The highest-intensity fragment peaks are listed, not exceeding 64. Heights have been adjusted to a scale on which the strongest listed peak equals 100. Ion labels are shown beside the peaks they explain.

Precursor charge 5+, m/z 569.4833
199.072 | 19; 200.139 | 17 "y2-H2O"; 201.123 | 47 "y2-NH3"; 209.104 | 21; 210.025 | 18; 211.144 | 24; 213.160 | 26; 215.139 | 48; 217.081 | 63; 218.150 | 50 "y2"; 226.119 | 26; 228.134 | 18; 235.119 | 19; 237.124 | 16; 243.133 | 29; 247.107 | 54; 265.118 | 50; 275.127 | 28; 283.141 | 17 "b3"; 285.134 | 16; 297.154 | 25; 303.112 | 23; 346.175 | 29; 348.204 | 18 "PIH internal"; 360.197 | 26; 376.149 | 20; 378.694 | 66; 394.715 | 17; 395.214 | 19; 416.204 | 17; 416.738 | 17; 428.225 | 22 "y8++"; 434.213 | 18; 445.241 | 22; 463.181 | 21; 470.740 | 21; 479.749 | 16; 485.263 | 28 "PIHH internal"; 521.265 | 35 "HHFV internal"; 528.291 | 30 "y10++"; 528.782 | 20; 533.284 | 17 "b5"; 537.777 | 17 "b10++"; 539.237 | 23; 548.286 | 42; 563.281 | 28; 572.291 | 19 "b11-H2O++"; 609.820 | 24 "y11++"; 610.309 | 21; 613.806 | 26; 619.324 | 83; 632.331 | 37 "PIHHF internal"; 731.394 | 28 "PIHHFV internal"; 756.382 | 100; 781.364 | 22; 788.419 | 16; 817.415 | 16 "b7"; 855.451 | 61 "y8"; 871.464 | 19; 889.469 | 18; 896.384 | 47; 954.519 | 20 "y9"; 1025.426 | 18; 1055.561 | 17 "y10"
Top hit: GQPIHHFVGTSTFSEYTVIHAGC(cam)VAK, 0.90
Modifications: carbamidomethylation on C23 | Monoisotopic mass: 2842.3861 Da | Precursor error: -2.1 ppm | Observed mass: 2842.380 Da | Order not fixed by the main ion series: G1-P3, I4-H5, H6-F7, V8-T10, S11-E15, I19-V24, A25-K26

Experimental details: Protease: trypsin. Peptides were fragmented with HCD.